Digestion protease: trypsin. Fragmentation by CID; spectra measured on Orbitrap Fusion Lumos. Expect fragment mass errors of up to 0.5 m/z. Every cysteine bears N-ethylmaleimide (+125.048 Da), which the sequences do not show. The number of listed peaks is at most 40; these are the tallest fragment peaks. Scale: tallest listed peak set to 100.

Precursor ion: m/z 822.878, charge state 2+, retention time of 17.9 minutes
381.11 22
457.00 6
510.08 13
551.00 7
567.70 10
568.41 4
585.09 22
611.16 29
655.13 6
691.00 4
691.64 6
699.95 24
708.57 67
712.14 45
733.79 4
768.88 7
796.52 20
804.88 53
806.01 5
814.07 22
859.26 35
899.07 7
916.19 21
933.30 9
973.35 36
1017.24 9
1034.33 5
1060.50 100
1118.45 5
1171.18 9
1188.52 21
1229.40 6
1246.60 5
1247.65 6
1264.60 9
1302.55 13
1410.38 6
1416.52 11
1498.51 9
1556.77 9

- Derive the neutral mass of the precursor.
  Mass (neutral) 1643.741 Da, computed as (m/z − 1.00728) × 2.

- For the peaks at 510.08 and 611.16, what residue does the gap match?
  The peaks are 101.08 apart, matching threonine (T) with residue mass 101.05.

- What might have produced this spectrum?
  VENNQSNFTTEYAK
How sure: high, 99%

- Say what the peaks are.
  [(1060.50, "y9"), (708.57, "y12 2+"), (712.14, "y6"), (973.35, "y8"), (859.26, "y7"), (611.16, "y5"), (699.95, "y12-H2O 2+"), (585.09, "b5"), (381.11, "y3"), (814.07, "p-H2O 2+"), (1188.52, "y10"), (916.19, "b8-NH3"), (510.08, "y4"), (1302.55, "y11"), (1416.52, "y12"), (1498.51, "b13"), (933.30, "b8"), (1264.60, "b11"), (1017.24, "b9-NH3"), (1247.65, "b11-NH3"), (655.13, "b6-NH3"), (1410.38, "b12-NH3"), (457.00, "b4"), (1246.60, "b11-H2O"), (1118.45, "b10-NH3"), (1034.33, "b9")]

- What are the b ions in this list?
  b4, b5, b8, b9, b11 and b13.

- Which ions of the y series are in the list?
  y3, y4, y5, y6, y7, y8, y9, y10, y11 and y12.

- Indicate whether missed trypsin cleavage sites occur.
  The peptide contains none.